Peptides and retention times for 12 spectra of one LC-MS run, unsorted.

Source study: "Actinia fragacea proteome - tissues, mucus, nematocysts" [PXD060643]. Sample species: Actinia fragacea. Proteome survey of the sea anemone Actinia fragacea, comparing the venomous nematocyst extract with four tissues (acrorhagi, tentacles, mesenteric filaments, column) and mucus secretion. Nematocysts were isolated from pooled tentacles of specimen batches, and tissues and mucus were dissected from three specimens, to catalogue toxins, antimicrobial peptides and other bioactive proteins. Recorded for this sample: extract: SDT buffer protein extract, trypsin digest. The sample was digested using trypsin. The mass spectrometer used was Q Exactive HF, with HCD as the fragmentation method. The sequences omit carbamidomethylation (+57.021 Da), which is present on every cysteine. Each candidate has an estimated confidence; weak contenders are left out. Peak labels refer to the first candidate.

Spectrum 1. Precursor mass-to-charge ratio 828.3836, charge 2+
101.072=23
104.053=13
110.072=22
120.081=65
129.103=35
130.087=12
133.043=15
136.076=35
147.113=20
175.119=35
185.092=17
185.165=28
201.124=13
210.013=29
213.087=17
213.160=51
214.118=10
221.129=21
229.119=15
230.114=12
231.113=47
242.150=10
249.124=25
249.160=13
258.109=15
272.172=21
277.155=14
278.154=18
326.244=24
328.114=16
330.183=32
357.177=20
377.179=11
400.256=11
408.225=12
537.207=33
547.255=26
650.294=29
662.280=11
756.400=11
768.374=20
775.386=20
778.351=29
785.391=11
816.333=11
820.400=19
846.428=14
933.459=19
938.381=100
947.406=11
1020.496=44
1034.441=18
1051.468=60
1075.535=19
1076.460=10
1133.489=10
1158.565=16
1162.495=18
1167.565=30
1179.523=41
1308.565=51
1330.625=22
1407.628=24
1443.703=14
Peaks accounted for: 175.119 -> y1, 377.179 -> y3, 537.207 -> y4, 650.294 -> y5, 778.351 -> y6, 938.381 -> y7, 1051.468 -> y8, 1179.523 -> y9, 1308.565 -> y10, 1407.628 -> y11, 249.124 -> b2, 1034.441 -> y8-NH3, 1162.495 -> y9-NH3, 231.113 -> b2-H2O, 330.183 -> b3-H2O, 221.129 -> a2, 201.124 -> int TV, 229.119 -> int VE, 230.114 -> int EQ-CO, 242.150 -> int QI, 258.109 -> int EQ, 357.177 -> int VEQ, 101.072 -> Imm-Q, 120.081 -> Imm-F, 133.043 -> Imm-C(cam)
First choice: FTVEQICQLCSDR
Certainty: 99%
Retention time: 52.3 min

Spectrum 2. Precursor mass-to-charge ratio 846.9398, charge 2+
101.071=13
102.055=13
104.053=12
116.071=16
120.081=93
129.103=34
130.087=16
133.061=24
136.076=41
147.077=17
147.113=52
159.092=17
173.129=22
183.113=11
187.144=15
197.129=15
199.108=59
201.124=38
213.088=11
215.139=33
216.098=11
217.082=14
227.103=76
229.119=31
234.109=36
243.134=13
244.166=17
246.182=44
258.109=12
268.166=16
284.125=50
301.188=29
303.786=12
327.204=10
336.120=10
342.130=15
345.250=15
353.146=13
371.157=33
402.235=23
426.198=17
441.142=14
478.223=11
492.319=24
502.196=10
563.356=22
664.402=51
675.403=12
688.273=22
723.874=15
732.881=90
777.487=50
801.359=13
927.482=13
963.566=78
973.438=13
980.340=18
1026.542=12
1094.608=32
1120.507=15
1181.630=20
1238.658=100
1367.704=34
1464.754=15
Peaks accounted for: 147.113 -> y1, 246.182 -> y2, 345.250 -> y3, 492.319 -> y4, 563.356 -> y5, 664.402 -> y6, 777.487 -> y7, 963.566 -> y8, 1094.608 -> y9, 1181.630 -> y10, 1238.658 -> y11, 1367.704 -> y12, 1464.754 -> y13, 732.881 -> y13++, 229.119 -> b2, 129.103 -> y1-H2O, 130.087 -> y1-NH3, 723.874 -> y13-H2O++, 201.124 -> a2, 187.144 -> int LT-CO, 197.129 -> int LT-H2O, 199.108 -> int PE-CO, 213.088 -> int DP, 215.139 -> int LT, 227.103 -> int PE, 284.125 -> int PEG, 342.130 -> int DPE, 371.157 -> int PEGS, 502.196 -> int PEGSM, 688.273 -> int PEGSMW, 102.055 -> Imm-E, 104.053 -> Imm-M, 120.081 -> Imm-F, 159.092 -> Imm-W
First choice: IDPEGSMWLTAFVVK
Certainty: 99%
Retention time: 75.8 min

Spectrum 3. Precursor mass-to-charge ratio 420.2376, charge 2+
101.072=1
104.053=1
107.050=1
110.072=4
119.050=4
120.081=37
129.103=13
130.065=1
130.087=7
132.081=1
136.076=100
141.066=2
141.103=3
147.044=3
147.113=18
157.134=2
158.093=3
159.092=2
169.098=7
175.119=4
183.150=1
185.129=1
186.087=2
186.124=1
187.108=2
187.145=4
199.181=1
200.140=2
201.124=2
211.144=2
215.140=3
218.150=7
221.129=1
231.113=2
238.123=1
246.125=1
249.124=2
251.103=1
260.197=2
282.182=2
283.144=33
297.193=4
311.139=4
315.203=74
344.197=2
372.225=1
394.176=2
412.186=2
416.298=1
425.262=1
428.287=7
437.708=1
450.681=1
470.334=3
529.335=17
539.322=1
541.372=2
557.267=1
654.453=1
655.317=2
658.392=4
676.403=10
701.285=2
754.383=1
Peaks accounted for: 147.113 -> y1, 218.150 -> y2, 315.203 -> y3, 428.287 -> y4, 529.335 -> y5, 676.403 -> y6, 311.139 -> b2, 412.186 -> b3, 129.103 -> y1-H2O, 130.087 -> y1-NH3, 200.140 -> y2-H2O, 201.124 -> y2-NH3, 297.193 -> y3-H2O, 658.392 -> y6-H2O, 394.176 -> b3-H2O, 283.144 -> a2, 141.103 -> int PA-CO, 169.098 -> int PA, 183.150 -> int LP-CO, 187.145 -> int TL-CO, 211.144 -> int LP, 215.140 -> int TL, 221.129 -> int FT-CO, 231.113 -> int FT-H2O, 249.124 -> int FT, 282.182 -> int LPA, 120.081 -> Imm-F, 136.076 -> Imm-Y
First choice: YFTLPAK
Certainty: 99%
Retention time: 34.4 min

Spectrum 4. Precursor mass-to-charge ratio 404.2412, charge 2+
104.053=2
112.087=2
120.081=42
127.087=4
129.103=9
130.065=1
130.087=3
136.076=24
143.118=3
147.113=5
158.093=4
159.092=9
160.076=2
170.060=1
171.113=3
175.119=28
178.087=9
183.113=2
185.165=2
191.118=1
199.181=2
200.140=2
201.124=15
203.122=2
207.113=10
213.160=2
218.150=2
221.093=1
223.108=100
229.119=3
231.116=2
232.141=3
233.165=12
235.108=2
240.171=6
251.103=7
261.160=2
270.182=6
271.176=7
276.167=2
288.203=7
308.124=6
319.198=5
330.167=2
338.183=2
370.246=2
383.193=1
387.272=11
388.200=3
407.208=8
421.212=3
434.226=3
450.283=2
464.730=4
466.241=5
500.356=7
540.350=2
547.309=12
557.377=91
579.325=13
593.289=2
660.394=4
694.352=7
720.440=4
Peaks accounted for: 175.119 -> y1, 288.203 -> y2, 387.272 -> y3, 500.356 -> y4, 557.377 -> y5, 251.103 -> b2, 308.124 -> b3, 421.212 -> b4, 158.093 -> y1-NH3, 271.176 -> y2-NH3, 370.246 -> y3-NH3, 540.350 -> y5-NH3, 223.108 -> a2, 143.118 -> int GL-CO, 171.113 -> int GL, 185.165 -> int LV-CO, 213.160 -> int LV, 270.182 -> int GLV, 112.087 -> Imm-R-NH3, 136.076 -> Imm-Y
First choice: YSGLVIR
Certainty: 95%
Retention time: 35.5 min

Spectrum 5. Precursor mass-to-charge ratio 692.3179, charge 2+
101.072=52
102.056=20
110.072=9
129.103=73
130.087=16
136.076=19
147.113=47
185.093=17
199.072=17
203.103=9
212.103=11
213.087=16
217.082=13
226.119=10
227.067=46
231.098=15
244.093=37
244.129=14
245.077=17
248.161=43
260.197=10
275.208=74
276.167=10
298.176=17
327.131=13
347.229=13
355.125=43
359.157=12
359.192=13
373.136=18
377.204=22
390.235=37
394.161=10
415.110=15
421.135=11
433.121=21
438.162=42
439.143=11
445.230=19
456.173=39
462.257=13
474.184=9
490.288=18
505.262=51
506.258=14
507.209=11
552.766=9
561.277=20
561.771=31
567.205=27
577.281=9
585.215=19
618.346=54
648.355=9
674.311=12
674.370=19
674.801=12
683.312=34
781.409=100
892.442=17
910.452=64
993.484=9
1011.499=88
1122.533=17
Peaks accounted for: 147.113 -> y1, 275.208 -> y2, 390.235 -> y3, 505.262 -> y4, 618.346 -> y5, 781.409 -> y6, 910.452 -> y7, 1011.499 -> y8, 506.258 -> y8++, 245.077 -> b2, 373.136 -> b3, 474.184 -> b4, 129.103 -> y1-H2O, 130.087 -> y1-NH3, 892.442 -> y7-H2O, 993.484 -> y8-H2O, 1122.533 -> y9-NH3, 561.277 -> y9-H2O++, 561.771 -> y9-NH3++, 227.067 -> b2-H2O, 355.125 -> b3-H2O, 456.173 -> b4-H2O, 585.215 -> b5-H2O, 102.056 -> a1, 217.082 -> a2, 683.312 -> prec-H2O++, 203.103 -> int TE-CO, 213.087 -> int TE-H2O, 231.098 -> int TE, 244.093 -> int DQ, 244.129 -> int DK, 359.157 -> int QTE, 394.161 -> int TEY, 507.209 -> int YLDD, 101.072 -> Imm-Q, 136.076 -> Imm-Y
First choice: EDQTEYLDDKK
Certainty: 99%
Retention time: 16.2 min

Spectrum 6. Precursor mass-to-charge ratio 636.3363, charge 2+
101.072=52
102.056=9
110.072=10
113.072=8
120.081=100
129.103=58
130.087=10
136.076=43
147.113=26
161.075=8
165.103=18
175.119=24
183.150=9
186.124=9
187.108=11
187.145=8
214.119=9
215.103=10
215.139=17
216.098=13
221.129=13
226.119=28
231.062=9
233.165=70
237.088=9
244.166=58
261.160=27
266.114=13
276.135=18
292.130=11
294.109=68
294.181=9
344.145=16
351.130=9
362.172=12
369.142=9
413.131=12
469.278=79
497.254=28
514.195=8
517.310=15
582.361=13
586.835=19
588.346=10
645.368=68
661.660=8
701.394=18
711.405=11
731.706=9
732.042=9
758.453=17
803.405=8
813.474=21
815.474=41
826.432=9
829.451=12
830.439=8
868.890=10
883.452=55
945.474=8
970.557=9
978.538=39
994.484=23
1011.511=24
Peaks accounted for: 147.113 -> y1, 244.166 -> y2, 469.278 -> y4, 582.361 -> y5, 711.405 -> y6, 826.432 -> y7, 883.452 -> y8, 1011.511 -> y9, 261.160 -> b2, 129.103 -> y1-H2O, 130.087 -> y1-NH3, 994.484 -> y9-NH3, 497.254 -> y9-H2O++, 233.165 -> a2, 101.072 -> Imm-Q, 102.056 -> Imm-E, 120.081 -> Imm-F
First choice: IFQGDELPQPK
Certainty: 99%
Retention time: 38.1 min

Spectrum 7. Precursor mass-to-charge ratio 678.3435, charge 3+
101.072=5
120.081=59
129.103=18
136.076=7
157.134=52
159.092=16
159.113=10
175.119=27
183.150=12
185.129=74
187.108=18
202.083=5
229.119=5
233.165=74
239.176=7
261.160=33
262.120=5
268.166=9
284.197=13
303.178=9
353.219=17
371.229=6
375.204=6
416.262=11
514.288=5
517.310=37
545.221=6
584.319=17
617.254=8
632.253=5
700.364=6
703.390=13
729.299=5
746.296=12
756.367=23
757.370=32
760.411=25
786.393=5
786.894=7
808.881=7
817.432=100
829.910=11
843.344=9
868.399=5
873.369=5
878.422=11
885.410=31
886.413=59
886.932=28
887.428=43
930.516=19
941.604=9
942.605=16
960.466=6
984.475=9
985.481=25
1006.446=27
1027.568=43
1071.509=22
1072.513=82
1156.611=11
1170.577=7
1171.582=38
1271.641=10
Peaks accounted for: 175.119 -> y1, 303.178 -> y2, 416.262 -> y3, 517.310 -> y4, 703.390 -> y5, 760.411 -> y6, 817.432 -> y7, 930.516 -> y8, 1027.568 -> y9, 514.288 -> y9++, 1156.611 -> y10, 1271.641 -> y11, 700.364 -> y12++, 786.393 -> y14++, 829.910 -> y15++, 886.932 -> y16++, 960.466 -> y17++, 261.160 -> b2, 375.204 -> b3, 1006.446 -> b9, 878.422 -> y16-NH3++, 617.254 -> b6-NH3, 233.165 -> a2, 202.083 -> int NS, 262.120 -> int FN, 268.166 -> int PLG, 101.072 -> Imm-Q, 120.081 -> Imm-F, 159.092 -> Imm-W, 786.894 -> y14++ isotope, 887.428 -> y16++ isotope
First choice: LFNSGDKDEPLGGWTIQR
Certainty: 99%
Retention time: 53.8 min

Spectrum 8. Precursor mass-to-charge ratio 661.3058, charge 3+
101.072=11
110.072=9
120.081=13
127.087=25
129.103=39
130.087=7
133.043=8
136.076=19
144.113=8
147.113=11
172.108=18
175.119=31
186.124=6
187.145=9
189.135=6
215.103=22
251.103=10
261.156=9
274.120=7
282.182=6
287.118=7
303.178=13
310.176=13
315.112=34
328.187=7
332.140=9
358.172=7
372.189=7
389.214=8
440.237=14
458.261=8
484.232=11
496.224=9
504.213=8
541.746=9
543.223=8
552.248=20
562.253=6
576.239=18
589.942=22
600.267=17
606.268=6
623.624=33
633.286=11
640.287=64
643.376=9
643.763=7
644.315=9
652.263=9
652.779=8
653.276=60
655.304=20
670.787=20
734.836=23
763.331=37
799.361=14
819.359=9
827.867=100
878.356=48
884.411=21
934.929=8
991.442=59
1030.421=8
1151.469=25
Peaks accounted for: 175.119 -> y1, 484.232 -> y10++, 541.746 -> y11++, 606.268 -> y12++, 670.787 -> y13++, 734.836 -> y14++, 799.361 -> y15++, 827.867 -> y16++, 552.248 -> y16+++, 884.411 -> y17++, 589.942 -> y17+++, 934.929 -> y18++, 623.624 -> y18+++, 215.103 -> b2, 328.187 -> b3, 819.359 -> y16-NH3++, 310.176 -> b3-H2O, 655.304 -> prec-H2O+++
First choice: (ac)-ATLGEKEEDRGSSSSSGSR
Certainty: 99%
Retention time: 14.4 min

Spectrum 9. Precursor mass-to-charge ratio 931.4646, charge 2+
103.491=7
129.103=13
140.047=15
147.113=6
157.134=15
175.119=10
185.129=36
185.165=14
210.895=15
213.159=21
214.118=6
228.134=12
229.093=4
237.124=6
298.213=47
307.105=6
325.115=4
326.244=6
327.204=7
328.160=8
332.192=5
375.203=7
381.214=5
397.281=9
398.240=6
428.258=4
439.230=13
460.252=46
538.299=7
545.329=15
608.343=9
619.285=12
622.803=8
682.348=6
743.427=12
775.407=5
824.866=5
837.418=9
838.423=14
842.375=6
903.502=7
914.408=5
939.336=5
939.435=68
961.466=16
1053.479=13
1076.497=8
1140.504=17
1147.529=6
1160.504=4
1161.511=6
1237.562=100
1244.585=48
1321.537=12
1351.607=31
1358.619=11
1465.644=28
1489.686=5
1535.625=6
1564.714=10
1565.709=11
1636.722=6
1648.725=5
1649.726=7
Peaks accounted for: 175.119 -> y1, 439.230 -> y3, 538.299 -> y4, 682.348 -> y6, 842.375 -> y7, 939.435 -> y8, 1053.479 -> y9, 1140.504 -> y10, 1237.562 -> y11, 619.285 -> y11++, 1351.607 -> y12, 1465.644 -> y13, 1564.714 -> y14, 185.129 -> b2, 298.213 -> b3, 397.281 -> b4, 608.343 -> b6-NH3, 157.134 -> a2, 185.165 -> int IV-CO, 213.159 -> int IV, 214.118 -> int VN, 229.093 -> int NN, 326.244 -> int IIV, 327.204 -> int IVN, 328.160 -> int VNN, 1565.709 -> y14 isotope
First choice: AIIVNNPSNPCGSVYTR
Certainty: 99%
Retention time: 39.3 min

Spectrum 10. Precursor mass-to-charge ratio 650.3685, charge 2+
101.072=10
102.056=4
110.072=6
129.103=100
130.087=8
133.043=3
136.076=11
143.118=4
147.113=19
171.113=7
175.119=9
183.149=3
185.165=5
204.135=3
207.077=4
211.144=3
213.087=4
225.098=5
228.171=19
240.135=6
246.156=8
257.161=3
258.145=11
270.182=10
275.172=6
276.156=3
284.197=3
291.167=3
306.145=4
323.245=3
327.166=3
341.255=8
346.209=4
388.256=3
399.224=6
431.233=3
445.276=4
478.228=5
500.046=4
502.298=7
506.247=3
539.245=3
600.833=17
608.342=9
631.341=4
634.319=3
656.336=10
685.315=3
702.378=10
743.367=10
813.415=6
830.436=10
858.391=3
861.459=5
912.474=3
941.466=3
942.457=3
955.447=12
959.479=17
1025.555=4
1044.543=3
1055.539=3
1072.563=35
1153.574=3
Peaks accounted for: 147.113 -> y1, 275.172 -> y2, 388.256 -> y3, 502.298 -> y4, 631.341 -> y5, 702.378 -> y6, 830.436 -> y7, 959.479 -> y8, 1072.563 -> y9, 600.833 -> y10++, 228.171 -> b2, 341.255 -> b3, 912.474 -> b8, 1025.555 -> b9, 129.103 -> y1-H2O, 130.087 -> y1-NH3, 257.161 -> y2-H2O, 258.145 -> y2-NH3, 813.415 -> y7-NH3, 941.466 -> y8-H2O, 942.457 -> y8-NH3, 1055.539 -> y9-NH3, 211.144 -> b2-NH3, 323.245 -> b3-H2O, 291.167 -> b5-NH3++, 101.072 -> Imm-Q, 102.056 -> Imm-E
First choice: VKLEQAENLQK
Certainty: 99%
Retention time: 18.5 min

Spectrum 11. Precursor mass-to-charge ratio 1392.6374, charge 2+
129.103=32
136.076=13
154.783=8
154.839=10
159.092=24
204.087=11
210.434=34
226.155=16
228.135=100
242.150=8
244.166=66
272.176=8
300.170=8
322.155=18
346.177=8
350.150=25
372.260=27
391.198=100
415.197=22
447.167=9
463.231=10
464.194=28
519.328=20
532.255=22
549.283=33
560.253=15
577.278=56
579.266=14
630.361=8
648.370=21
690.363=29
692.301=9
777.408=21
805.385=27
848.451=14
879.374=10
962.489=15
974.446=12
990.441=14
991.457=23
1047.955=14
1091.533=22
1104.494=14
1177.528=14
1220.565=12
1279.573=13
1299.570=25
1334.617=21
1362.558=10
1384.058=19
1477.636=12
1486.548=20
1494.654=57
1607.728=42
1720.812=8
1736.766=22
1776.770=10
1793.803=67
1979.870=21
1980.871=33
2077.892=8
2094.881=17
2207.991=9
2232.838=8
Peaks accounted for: 244.166 -> y2, 372.260 -> y3, 519.328 -> y4, 648.370 -> y5, 777.408 -> y6, 848.451 -> y7, 962.489 -> y8, 1091.533 -> y9, 1220.565 -> y10, 1334.617 -> y11, 1494.654 -> y12, 1607.728 -> y13, 1736.766 -> y14, 1793.803 -> y15, 1979.870 -> y16, 990.441 -> y16++, 2094.881 -> y17, 1047.955 -> y17++, 2207.991 -> y18, 1104.494 -> y18++, 228.135 -> b2, 391.198 -> b3, 577.278 -> b4, 690.363 -> b5, 805.385 -> b6, 991.457 -> b7, 1177.528 -> b9, 129.103 -> y1-H2O, 226.155 -> y2-H2O, 630.361 -> y5-H2O, 1477.636 -> y12-NH3, 1776.770 -> y15-NH3, 2077.892 -> y17-NH3, 560.253 -> b4-NH3, 974.446 -> b7-NH3, 549.283 -> a4, 272.176 -> int WL-CO, 300.170 -> int WL, 322.155 -> int YW-CO, 350.150 -> int YW, 415.197 -> int WLD, 463.231 -> int YWL, 464.194 -> int NYW, 136.076 -> Imm-Y, 159.092 -> Imm-W, 1980.871 -> y16 isotope
First choice: LNYWLDWGEICNEENAEEFKPK
Certainty: 99%
Retention time: 72.9 min

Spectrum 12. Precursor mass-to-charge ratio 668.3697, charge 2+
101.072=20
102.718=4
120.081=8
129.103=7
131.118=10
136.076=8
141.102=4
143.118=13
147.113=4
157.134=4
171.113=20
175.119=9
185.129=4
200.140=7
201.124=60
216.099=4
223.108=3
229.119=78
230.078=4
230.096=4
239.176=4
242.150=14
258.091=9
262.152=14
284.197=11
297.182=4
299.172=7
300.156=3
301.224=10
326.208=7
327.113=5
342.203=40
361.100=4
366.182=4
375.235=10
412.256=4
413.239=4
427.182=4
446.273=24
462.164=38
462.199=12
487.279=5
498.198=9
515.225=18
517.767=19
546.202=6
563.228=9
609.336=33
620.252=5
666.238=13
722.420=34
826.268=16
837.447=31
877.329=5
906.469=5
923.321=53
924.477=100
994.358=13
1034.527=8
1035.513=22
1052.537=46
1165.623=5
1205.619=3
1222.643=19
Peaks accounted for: 175.119 -> y1, 262.152 -> y2, 375.235 -> y3, 446.273 -> y4, 609.336 -> y5, 722.420 -> y6, 837.447 -> y7, 924.477 -> y8, 1052.537 -> y9, 1165.623 -> y10, 1222.643 -> y11, 171.113 -> b2, 284.197 -> b3, 412.256 -> b4, 906.469 -> y8-H2O, 1034.527 -> y9-H2O, 1035.513 -> y9-NH3, 517.767 -> y9-H2O++, 1205.619 -> y11-NH3, 143.118 -> a2, 157.134 -> int AL-CO, 185.129 -> int AL, 201.124 -> int LS, 216.099 -> int QS, 229.119 -> int DL, 242.150 -> int LQ, 299.172 -> int GLQ, 101.072 -> Imm-Q, 136.076 -> Imm-Y
First choice: LGLQSDLYALSR
Certainty: 99%
Retention time: 57.3 min